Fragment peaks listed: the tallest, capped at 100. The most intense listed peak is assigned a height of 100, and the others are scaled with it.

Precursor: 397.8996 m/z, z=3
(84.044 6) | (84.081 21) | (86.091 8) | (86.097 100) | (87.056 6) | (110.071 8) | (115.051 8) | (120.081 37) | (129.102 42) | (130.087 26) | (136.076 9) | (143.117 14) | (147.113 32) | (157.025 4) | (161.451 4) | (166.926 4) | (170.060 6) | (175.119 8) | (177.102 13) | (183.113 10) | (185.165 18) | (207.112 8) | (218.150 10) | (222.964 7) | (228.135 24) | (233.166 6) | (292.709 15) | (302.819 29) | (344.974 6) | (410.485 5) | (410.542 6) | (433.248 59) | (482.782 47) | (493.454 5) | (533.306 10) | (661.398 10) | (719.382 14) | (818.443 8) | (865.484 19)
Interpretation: GGLVGFSRSLAK, probability 99%
Formula: C53H90N16O15 | Monoisotopic mass: 1190.6772 Da | Precursor error: -0.2 ppm | Explained intensity: 65% | Source protein: 3-oxoacyl-[acyl-carrier-protein] reductase (Cbr4, Q91VT4) | Organism: Mus musculus | Neutral mass: 1190.677 Da | Order not shown by the fragments: G5-F6, S7-L10
Ion assignments: imm. K-NH3 at 84.081; imm. L/I at 86.097; a2 at 87.056; b2 at 115.051; imm. F at 120.081; y1-H2O at 129.102; y1-NH3 at 130.087; y1 at 147.113; y2 at 218.150; b3 at 228.135; y8 2+ at 433.248; y9 2+ at 482.782; y6 at 661.398; y8 at 865.484

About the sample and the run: The sample is from Mus musculus. Sample details: strain: NRAS-mutated mouse melanoma cells; material: cultured melanoma cells; medium: HAM F-12 with 10% fetal bovine serum; extract: anti-ARAF immunoprecipitation, on-bead tryptic digest. The protease used was trypsin. Measured on Q Exactive HF-X (HCD).